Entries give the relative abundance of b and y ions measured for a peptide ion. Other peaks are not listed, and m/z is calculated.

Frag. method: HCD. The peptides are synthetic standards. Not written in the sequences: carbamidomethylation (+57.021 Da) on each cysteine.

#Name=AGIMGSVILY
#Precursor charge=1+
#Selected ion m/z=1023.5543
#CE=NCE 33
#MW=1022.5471
Mass | Abund | label
:-: | :-: | :-:
242.150 | 7456 | b3
295.165 | 2363 | y2
373.190 | 3818 | b4
430.212 | 5273 | b5
517.244 | 4727 | b6
616.312 | 10000 | b7
729.396 | 6001 | b8
842.480 | 1273 | b9
//

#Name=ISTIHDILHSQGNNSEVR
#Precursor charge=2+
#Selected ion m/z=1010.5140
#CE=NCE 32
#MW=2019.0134
Mass | Abund | label
:-: | :-: | :-:
175.119 | 2500 | y1
274.187 | 1400 | y2
552.314 | 1700 | b5
667.341 | 6699 | b6
775.369 | 2800 | y7
780.425 | 6201 | b7
803.390 | 6802 | y14^2+
859.932 | 1899 | y15^2+
893.509 | 2800 | b8
903.428 | 1801 | y8
910.456 | 1899 | y16^2+
953.972 | 1100 | y17^2+
990.460 | 7598 | y9
1127.519 | 10000 | y10
1240.603 | 5898 | y11
1353.687 | 3101 | y12
1468.714 | 4099 | y13
1605.773 | 2900 | y14
//

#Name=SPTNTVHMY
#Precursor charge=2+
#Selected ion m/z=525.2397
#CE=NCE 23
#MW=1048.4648
Mass | Abund | label
:-: | :-: | :-:
182.081 | 800 | y1
185.092 | 3101 | b2
286.140 | 700 | b3
313.122 | 2600 | y2
369.182 | 2800 | b7^2+
400.183 | 900 | b4
433.197 | 1700 | y7^2+
434.703 | 3501 | b8^2+
450.181 | 2200 | y3
481.724 | 10000 | y8^2+
501.230 | 700 | b5
549.249 | 1500 | y4
600.299 | 700 | b6
650.297 | 2300 | y5
737.358 | 2900 | b7
764.340 | 3000 | y6
865.387 | 5400 | y7
868.398 | 500 | b8
962.440 | 300 | y8
//

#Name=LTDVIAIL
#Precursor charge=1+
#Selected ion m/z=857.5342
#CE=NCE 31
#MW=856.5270
Mass | Abund | label
:-: | :-: | :-:
215.139 | 1300 | b2
245.186 | 900 | y2
330.166 | 6899 | b3
429.234 | 10000 | b4
429.307 | 600 | y4
542.318 | 2900 | b5
613.356 | 6201 | b6
726.440 | 500 | b7
//

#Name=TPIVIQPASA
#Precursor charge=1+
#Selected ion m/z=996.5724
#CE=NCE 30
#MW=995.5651
Mass | Abund | label
:-: | :-: | :-:
177.087 | 600 | y2
199.108 | 900 | b2
248.124 | 500 | y3
312.192 | 6401 | b3
345.177 | 4399 | y4
411.260 | 10000 | b4
473.235 | 1300 | y5
524.344 | 5601 | b5
652.403 | 3501 | b6
820.493 | 500 | b8
//